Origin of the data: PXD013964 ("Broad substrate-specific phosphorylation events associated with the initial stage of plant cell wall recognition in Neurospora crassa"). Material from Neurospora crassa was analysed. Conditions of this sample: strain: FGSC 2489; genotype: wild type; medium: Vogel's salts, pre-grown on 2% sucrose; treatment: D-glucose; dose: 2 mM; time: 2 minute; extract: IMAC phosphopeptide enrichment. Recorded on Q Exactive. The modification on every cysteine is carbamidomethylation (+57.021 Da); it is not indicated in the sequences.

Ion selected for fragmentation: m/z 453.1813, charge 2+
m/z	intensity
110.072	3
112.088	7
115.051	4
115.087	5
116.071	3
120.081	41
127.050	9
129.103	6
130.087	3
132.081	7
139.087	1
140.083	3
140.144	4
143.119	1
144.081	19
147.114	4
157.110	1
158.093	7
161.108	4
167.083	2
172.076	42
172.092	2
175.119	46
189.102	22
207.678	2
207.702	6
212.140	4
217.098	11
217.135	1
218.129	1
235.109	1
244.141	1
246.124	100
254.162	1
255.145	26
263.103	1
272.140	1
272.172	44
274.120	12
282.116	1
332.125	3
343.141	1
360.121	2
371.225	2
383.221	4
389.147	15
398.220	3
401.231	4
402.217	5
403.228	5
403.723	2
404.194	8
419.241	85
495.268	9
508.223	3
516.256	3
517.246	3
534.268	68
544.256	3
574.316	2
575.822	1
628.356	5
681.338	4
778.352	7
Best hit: GS(+79.97)FDFPR (almost certain)
Mods: phosphorylation on S2 | Formula: C38H53N10O14P | Theoretical neutral mass: 904.3480 Da | Intensity explained: 55% | Measured neutral mass: 904.348 Da
Peak assignments: Imm-R-NH3 = 112.088 | Imm-F = 120.081 | b2-H3PO4 = 127.050 | y1-H2O = 157.110 | y1-NH3 = 158.093 | y1 = 175.119 | int FD-CO = 235.109 | y2-H2O = 254.162 | y2-NH3 = 255.145 | int FD = 263.103 | y2 = 272.172 | b3-H3PO4 = 274.120 | b4-H3PO4 = 389.147 | y3-H2O = 401.231 | y3-NH3 = 402.217 | p-H3PO4++ = 404.194 | y3 = 419.241 | y4-H2O = 516.256 | y4-NH3 = 517.246 | y4 = 534.268 | y5 = 681.338